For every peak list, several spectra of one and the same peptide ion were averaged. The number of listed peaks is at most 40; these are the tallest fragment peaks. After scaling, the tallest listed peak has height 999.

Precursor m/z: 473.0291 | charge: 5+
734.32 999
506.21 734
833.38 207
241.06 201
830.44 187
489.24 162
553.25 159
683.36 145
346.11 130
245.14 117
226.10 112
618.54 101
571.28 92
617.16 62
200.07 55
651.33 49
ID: TFDMIEEIAEKEDKEDYKK
Certainty: low, 60%
Peak labels: 346.11 [b3-H2O], 553.25 [y4], 617.16 [y15-H2O^3]

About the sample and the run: The specimen is from Zea mays. Precursors were fragmented using HCD. Expect fragment mass errors of up to 0.5 m/z.